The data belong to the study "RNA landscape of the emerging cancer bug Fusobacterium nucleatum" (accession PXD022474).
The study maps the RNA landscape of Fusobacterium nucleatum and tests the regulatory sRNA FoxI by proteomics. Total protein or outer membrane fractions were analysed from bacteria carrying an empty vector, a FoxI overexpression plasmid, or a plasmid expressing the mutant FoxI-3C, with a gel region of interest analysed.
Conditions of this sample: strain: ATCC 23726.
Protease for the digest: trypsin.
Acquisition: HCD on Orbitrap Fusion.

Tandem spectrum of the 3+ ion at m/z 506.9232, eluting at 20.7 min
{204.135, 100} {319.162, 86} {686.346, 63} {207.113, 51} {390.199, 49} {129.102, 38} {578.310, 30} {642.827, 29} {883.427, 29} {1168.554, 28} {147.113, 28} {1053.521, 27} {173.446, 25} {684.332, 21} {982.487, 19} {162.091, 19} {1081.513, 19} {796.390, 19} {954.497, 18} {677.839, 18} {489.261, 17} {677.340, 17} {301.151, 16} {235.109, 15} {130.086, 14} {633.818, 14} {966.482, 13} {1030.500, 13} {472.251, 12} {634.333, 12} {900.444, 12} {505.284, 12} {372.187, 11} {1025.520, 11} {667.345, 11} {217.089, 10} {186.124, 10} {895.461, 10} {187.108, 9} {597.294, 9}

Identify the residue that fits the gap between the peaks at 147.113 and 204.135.
The two peaks differ by 57.022; this matches glycine (G), residue mass 57.021.

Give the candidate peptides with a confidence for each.
FSEVRPDAQVAN(deam)GK (very strong)

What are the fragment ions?
y1-H2O	129.102
y1-NH3	130.086
y1	147.113
y2-H2O	186.124
y2-NH3	187.108
y2	204.135
a2	207.113
b2	235.109
y3-H2O	301.151
y3	319.162
y4-H2O	372.187
y4	390.199
SEVR internal	472.251
y11^2	578.310
y12^2	642.827
y13-H2O^2	677.340
y13-NH3^2	677.839
y13^2	686.346
y9-NH3	883.427
y9	900.444
b9	1030.500